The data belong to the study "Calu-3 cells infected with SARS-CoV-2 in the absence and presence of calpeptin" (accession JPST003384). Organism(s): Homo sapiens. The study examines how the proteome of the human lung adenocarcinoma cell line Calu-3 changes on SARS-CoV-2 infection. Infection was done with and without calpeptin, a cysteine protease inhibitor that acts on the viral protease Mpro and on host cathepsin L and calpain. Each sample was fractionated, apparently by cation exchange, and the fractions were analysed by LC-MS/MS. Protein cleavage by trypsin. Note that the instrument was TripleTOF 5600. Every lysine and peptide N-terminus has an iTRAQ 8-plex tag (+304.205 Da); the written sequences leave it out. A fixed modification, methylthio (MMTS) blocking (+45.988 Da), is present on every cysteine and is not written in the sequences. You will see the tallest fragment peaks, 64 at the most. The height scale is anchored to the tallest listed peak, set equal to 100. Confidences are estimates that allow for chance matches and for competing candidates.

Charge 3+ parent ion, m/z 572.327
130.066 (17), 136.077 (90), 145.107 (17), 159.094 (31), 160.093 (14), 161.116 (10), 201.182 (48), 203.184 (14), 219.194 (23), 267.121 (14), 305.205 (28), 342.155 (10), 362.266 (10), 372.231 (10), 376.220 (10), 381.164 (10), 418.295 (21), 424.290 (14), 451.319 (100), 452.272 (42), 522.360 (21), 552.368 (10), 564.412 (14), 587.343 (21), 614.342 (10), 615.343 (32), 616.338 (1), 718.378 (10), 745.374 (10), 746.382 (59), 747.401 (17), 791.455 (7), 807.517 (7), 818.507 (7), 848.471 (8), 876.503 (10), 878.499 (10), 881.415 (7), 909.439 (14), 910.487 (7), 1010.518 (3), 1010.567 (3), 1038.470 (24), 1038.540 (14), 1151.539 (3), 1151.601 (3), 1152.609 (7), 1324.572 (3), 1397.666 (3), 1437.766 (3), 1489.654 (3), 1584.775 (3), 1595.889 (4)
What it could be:
* FYMYELLK (95%)
Mods: only the fixed ones; Chemical formula: C69[13C]14H127N15[15N]2O19S; Monoisotopic mass: 1713.9625 Da; Observed mass: 1713.959 Da; Stretches of unproven order: none
Annotated peaks: 136.077: imm Y | 424.290: a1 | 451.319: y1 | 452.272: b1 | 564.412: y2 | 587.343: a2 | 615.343: b2 | 718.378: a3 | 746.382: b3 | 909.439: b4 | 1038.470: b5